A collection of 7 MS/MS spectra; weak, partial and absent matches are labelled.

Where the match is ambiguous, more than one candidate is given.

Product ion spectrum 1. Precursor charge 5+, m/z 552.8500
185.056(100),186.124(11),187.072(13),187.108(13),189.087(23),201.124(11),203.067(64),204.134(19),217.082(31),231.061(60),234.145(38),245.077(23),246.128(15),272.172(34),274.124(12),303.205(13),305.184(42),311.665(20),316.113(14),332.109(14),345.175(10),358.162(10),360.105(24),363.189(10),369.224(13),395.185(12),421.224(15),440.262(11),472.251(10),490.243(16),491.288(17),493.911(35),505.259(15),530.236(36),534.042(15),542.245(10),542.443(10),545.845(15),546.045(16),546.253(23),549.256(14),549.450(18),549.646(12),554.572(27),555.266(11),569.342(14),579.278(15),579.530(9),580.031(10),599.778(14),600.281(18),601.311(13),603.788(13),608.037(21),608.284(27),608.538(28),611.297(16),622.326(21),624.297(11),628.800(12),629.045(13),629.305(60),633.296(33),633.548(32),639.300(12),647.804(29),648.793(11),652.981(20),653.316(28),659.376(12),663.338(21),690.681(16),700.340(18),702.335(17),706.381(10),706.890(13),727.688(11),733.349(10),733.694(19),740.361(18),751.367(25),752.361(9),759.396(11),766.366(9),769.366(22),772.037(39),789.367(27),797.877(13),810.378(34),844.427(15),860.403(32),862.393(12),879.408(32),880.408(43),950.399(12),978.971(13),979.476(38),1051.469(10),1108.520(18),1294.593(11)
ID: DDTDDEIAKYDGKWEVEEMKESK
Conf.: high, 99%
Assigned peaks: y2 +SK (234.145) | y3 +E (363.189) | y4 +K (491.288) | y5 +M (622.326) | y5²⁺ (311.665) | y6 +E (751.367) | y7 +E (880.408) | y8 +V (979.476) | y8²⁺ (490.243) | y9 +E (1108.520) | y10 +W (1294.593) | y10²⁺ (647.804) | y12²⁺ +GK (740.361) | y12³⁺ (493.911) | y13²⁺ +D (797.877) | y14²⁺ +Y (879.408) | y15³⁺ +K (629.305) | y16²⁺ +A (978.971) | y16³⁺ (652.981) | y17³⁺ +I (690.681) | y18³⁺ +E (733.694) | y19³⁺ +D (772.037) | y20³⁺ +D (810.378) | b2 +DD (231.061) | b3 +T (332.109) | y3-H2O (345.175) | y6-H2O (733.349) | y7-H2O (862.393) | y9-NH3²⁺ (546.253) | y13-NH3²⁺ (789.367) | a2 (203.067) | parent-NH3⁵⁺ (549.450) | internal-GK (186.124) | internal-DT-CO (189.087) | internal-DT (217.082) | internal-DE (245.077) | internal-DEI (358.162) | internal-DDE (360.105) | parent-NH3⁵⁺ 13C (549.646) | y16³⁺ 13C (653.316)

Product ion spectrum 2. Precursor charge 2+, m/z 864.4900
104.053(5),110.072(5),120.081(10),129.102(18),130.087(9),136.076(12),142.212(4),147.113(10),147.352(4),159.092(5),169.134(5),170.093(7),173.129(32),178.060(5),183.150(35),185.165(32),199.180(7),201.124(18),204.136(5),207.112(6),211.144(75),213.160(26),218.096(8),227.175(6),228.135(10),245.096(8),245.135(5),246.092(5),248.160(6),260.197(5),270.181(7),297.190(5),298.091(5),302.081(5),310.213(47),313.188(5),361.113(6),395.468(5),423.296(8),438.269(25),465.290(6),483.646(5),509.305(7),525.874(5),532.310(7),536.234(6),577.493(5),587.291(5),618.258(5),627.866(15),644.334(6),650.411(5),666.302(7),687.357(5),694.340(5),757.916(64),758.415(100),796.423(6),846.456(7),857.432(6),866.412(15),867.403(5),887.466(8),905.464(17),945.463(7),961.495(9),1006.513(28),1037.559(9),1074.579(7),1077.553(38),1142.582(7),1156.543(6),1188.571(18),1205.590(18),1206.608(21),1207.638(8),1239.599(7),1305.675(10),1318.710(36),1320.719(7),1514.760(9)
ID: LVPLVQATFPENAVTK picked at isotope +1
Conf.: low, 50%
Next best: LVPLVQ[Deamidated]ATFPENAVTK, low, 40%
The extra dalton could be deamidation or an isotope peak.
Assigned peaks (top candidate): y1 +K (147.113) | y2 +T (248.160) | y5 +NAV (532.310) | y7 +PE (758.415) | y8 +F (905.464) | y9 +T (1006.513) | y10 +A (1077.553) | y14²⁺ (757.916) | b2 +LV (213.160) | b3 +P (310.213) | b4 +L (423.296) | y1-H2O (129.102) | y1-NH3 (130.087) | y6-NH3 (644.334) | y8-H2O (887.466) | a2 (185.165) | internal-VT-CO (173.129) | internal-PL-CO (183.150) | internal-VT (201.124) | internal-PL (211.144) | internal-VQ (228.135) | internal-PLVQ (438.269) | internal-PLVQA (509.305) | imm. F (120.081)

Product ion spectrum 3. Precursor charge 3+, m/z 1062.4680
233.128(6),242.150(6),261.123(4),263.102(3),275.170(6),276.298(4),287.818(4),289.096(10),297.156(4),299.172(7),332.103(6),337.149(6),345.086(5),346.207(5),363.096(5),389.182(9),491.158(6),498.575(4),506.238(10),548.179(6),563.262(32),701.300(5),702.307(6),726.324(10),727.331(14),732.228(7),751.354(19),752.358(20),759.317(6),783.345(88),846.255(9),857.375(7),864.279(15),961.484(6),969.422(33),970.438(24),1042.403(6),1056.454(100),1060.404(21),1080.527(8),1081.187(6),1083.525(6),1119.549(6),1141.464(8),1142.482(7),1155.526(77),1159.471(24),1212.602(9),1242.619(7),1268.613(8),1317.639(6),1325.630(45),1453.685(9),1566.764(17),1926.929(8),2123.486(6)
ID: DSC[Carbamidomethyl]QGDSGGPVVC[Carbamidomethyl]NGQLQGIVSWGYGC[Carbamidomethyl]AQK picked at isotope +1
Conf.: medium, 65%
Next best: DSC[Carbamidomethyl]QGDSGGPVVC[Carbamidomethyl]N[Deamidated]GQLQGIVSWGYGC[Carbamidomethyl]AQK, very low, 20%
Assigned peaks (top candidate): y2 +QK (275.170) | y3 +A (346.207) | y4 +C[Carbamidomethyl] (506.238) | y5 +G (563.262) | y6 +Y (726.324) | y7 +G (783.345) | y8 +W (969.422) | y9 +S (1056.454) | y10 +V (1155.526) | y11 +I (1268.613) | y12 +G (1325.630) | y13 +Q (1453.685) | y14 +L (1566.764) | b3 +DSC[Carbamidomethyl] (363.096) | b4 +Q (491.158) | b5 +G (548.179) | b9 (864.279) | b11 +PV (1060.404) | b12 +V (1159.471) | b3-H2O (345.086) | b7-H2O (732.228) | b9-H2O (846.255) | b11-H2O (1042.403) | b12-H2O (1141.464) | internal-QL (242.150) | internal-C[Carbamidomethyl]Q (289.096) | internal-GQL (299.172) | internal-C[Carbamidomethyl]NG (332.103) | y6 13C (727.331)

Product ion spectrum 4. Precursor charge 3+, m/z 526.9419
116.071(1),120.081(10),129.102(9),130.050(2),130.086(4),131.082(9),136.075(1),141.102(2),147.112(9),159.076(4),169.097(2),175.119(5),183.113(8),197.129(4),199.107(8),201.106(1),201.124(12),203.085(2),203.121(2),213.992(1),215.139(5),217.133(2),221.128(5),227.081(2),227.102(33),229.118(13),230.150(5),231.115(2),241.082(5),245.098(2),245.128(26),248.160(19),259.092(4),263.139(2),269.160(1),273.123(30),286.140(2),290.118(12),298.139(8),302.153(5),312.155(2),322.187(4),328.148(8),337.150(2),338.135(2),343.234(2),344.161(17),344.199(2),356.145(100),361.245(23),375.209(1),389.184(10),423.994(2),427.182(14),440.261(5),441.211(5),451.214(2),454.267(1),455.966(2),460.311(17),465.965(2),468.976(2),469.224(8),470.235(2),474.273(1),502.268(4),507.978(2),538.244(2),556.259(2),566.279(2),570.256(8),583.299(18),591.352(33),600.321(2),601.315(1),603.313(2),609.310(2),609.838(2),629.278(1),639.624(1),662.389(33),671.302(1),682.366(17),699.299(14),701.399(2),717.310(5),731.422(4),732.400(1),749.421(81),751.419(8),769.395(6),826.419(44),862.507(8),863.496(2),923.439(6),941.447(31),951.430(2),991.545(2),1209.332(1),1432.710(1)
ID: [Acetyl]-TFAPEEISAMVLTK
Conf.: high, 99%
Assigned peaks: y1 +K (147.112) | y2 +T (248.160) | y3 +L (361.245) | y4 +V (460.311) | y5 +M (591.352) | y6 +A (662.389) | y7 +S (749.421) | y7²⁺ (375.209) | y8 +I (862.507) | y9 +E (991.545) | b6 (717.310) | b13 (1432.710) | y1-H2O (129.102) | y1-NH3 (130.086) | y2-H2O (230.150) | y3-H2O (343.234) | y7-H2O (731.422) | y7-NH3 (732.400) | y11-H2O²⁺ (600.321) | b2-H2O (273.123) | b3-H2O (344.161) | b4-H2O (441.211) | b5-H2O (570.256) | b6-H2O (699.299) | a1 (116.071) | a2 (263.139) | internal-SAM (290.118) | internal-APE (298.139) | internal-AMV (302.153) | internal-PEE-H2O (338.135) | internal-MVL (344.199) | internal-PEE (356.145) | internal-SAMV (389.184) | internal-APEE (427.182) | internal-PEEIS (556.259) | imm. F (120.081)

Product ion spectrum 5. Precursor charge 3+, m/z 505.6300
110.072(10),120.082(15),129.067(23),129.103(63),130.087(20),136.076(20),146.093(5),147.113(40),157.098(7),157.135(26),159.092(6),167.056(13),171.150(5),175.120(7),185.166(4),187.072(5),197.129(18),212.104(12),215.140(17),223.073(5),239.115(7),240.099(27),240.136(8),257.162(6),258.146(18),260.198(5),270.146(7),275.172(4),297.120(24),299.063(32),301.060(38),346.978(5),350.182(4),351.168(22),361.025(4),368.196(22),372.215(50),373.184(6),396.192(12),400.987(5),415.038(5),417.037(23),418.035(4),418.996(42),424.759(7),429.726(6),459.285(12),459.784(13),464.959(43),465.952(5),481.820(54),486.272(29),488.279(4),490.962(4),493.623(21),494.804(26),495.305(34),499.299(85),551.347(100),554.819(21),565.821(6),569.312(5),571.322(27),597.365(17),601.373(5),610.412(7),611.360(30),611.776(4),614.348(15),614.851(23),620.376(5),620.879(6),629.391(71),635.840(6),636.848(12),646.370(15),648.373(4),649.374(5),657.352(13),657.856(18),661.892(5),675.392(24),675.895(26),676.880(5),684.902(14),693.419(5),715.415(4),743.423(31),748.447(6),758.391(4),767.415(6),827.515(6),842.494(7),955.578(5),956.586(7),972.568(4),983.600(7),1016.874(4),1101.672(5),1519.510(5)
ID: Q[Deamidated]QGVLALRPYLQK
Conf.: low, 60%
Next best: QQGVLALRPYLQK picked at isotope +1, very low, 35%
Assigned peaks (top candidate): y1 +K (147.113) | y2 +Q (275.172) | y5 +PYL (648.373) | y7²⁺ +LR (459.285) | y8²⁺ +A (494.804) | y9 +L (1101.672) | y9²⁺ (551.347) | y11²⁺ +GV (629.391) | y12²⁺ +Q (693.419) | y1-H2O (129.103) | y1-NH3 (130.087) | y2-H2O (257.162) | y2-NH3 (258.146) | y11-NH3²⁺ (620.879) | y12-NH3²⁺ (684.902) | b2-H2O (240.099) | b3-H2O (297.120) | b4-H2O (396.192) | imm. Y (136.076) | y7²⁺ 13C (459.784)

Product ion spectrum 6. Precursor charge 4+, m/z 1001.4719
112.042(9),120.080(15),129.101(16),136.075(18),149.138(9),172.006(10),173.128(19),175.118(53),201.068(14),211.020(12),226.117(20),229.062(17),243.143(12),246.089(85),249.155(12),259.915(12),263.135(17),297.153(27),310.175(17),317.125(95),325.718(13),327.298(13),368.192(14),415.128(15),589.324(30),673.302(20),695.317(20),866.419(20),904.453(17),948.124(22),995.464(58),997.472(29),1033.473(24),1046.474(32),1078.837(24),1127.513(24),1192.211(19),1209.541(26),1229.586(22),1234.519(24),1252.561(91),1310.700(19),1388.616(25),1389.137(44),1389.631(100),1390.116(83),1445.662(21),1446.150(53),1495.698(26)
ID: MNALNEVNKVISSVSYYTHRHGNPEEEEWLTAER
Conf.: fairly high, 90%
Assigned peaks: y1 +R (175.118) | y5 (589.324) | y7 +EW (904.453) | y8 +E (1033.473) | y11 +PEE (1388.616) | y16²⁺ (995.464) | y18²⁺ +YT (1127.513) | y20²⁺ +SY (1252.561) | y23²⁺ +SSV (1389.137) | y24²⁺ +I (1445.662) | y31³⁺ (1229.586) | b2 +MN (246.089) | b3 +A (317.125) | b6 +LNE (673.302) | b2-NH3 (229.062) | b9-NH3 (997.472) | b16-H2O²⁺ (866.419) | internal-NK (243.143) | imm. Y (136.075) | y23²⁺ 13C (1389.631)

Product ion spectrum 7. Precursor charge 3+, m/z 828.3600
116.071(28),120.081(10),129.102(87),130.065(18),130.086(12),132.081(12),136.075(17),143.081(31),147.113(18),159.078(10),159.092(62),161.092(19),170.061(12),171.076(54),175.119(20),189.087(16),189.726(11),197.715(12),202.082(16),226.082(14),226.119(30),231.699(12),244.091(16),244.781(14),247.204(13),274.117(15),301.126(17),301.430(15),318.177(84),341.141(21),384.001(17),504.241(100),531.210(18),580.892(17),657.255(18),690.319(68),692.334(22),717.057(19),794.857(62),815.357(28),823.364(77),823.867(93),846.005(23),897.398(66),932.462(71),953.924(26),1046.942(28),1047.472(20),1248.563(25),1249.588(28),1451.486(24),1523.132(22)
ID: STGGSWNFGPQDSNDNKWGEGNK picked at isotope +1
Conf.: fairly high, 90%
Assigned peaks: y1 +K (147.113) | y3 +GN (318.177) | y5 +GE (504.241) | y6 +W (690.319) | y8 +NK (932.462) | y9 +D (1047.472) | y11 +SN (1248.563) | y14²⁺ +PQD (794.857) | y15²⁺ +G (823.364) | y17²⁺ +NF (953.924) | y18²⁺ +W (1046.942) | b2 +ST (189.087) | y1-H2O (129.102) | y1-NH3 (130.086) | b2-H2O (171.076) | a2 (161.092) | internal-TG (159.078) | internal-SN (202.082) | internal-PQ (226.119) | internal-QD (244.091) | internal-SW (274.117) | imm. F (120.081) | imm. W (159.092) | y15²⁺ 13C (823.867)

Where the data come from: The sample was sourced from Homo sapiens. The protease used was trypsin. Spectra were acquired by HCD fragmentation.